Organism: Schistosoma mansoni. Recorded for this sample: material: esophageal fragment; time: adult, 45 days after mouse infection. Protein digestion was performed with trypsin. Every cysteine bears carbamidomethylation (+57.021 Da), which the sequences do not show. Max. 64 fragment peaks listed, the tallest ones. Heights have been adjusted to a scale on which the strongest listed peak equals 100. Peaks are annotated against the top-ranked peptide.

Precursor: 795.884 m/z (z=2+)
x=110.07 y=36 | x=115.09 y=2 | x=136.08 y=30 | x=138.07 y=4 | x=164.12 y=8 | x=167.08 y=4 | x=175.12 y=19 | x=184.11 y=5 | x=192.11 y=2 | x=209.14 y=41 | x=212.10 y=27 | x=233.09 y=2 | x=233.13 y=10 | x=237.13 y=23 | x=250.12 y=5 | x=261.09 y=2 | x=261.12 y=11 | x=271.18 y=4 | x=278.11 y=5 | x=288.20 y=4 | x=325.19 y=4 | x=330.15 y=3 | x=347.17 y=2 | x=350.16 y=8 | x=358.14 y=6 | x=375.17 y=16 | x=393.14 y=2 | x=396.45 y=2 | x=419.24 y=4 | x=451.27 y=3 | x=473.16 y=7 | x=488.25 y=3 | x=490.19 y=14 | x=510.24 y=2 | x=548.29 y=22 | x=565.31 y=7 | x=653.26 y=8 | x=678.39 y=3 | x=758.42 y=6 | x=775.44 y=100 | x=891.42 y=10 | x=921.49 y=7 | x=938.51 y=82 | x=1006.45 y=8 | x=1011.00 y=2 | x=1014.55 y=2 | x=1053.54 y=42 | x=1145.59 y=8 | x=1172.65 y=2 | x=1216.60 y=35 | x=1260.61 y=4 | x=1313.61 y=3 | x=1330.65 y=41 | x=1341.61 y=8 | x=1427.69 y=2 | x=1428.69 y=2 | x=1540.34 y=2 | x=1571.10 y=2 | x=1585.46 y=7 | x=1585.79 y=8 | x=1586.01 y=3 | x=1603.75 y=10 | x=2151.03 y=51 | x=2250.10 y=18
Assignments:
mz,ion
175.12,y1 +R
288.20,y2 +I
451.27,y3 +Y
565.31,y4 +N
678.39,y5 +I
775.44,y6 +P
938.51,y7 +Y
1053.54,y8 +D
1216.60,y9 +Y
1330.65,y10 +N
1427.69,y11 +P
261.12,b2 +YP
375.17,b3 +N
653.26,b5 +YD
271.18,y2-NH3
548.29,y4-NH3
758.42,y6-NH3
921.49,y7-NH3
1313.61,y10-NH3
358.14,b3-NH3
233.13,a2
347.17,a3
184.11,internal PN-CO
212.10,internal PN
250.12,internal NY-CO
278.11,internal NY
325.19,internal PIN
393.14,internal NYD
488.25,internal YPIN
490.19,internal PNYD
136.08,Y immonium
1428.69,y11 iso1
Potential peptides:
  YPNYDYPINYIR (99%)
PTMs: none
Elemental formula: C76H103N17O21
Theoretical neutral mass: 1589.7514 Da
Bonds covered: 11 of 11
Protein match: Hypotheticial protein (G4LXS5)
Location: 36-47
Neutral mass: 1589.753 Da
Residues whose order the peaks leave open: none